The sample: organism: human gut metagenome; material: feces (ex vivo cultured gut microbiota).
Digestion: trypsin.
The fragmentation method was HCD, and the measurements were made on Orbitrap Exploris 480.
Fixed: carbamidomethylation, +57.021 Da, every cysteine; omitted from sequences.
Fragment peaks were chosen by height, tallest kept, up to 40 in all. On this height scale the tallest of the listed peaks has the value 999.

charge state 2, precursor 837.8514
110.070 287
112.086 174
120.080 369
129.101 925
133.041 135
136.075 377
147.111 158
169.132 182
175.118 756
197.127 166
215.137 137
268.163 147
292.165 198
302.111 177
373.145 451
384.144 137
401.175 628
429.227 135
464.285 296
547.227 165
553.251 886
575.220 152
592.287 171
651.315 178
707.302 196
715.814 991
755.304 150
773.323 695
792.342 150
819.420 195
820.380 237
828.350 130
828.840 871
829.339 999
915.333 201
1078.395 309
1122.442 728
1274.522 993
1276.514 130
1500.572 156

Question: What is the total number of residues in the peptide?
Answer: The peptide is 13 residues long.

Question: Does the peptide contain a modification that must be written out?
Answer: Nope.

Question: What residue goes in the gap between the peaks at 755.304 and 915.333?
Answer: A gap of 160.029 fits cysteine (C) with carbamidomethylation, residue mass 160.031.

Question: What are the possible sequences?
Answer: EDRPVYCSDCFAR (confidence 99%)

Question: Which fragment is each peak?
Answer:
immonium R-17: 112.09
immonium F: 120.08
immonium C(cam): 133.04
immonium Y: 136.08
internal-PV-28: 169.13
y1: 175.12
internal-PV: 197.13
b3-17: 384.14
b3: 401.18
y4: 553.25
y11-17^2: 707.30
y11^2: 715.81
y6: 755.30
y12^2: 773.32
p-18^2: 828.84
p-17^2: 829.34
y7: 915.33
y8: 1078.40
b9: 1122.44
y10: 1274.52
b12: 1500.57

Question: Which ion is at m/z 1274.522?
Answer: m/z 1274.522 corresponds to y10, i.e. the last 10 residues (PVYCSDCFAR), charge 1+.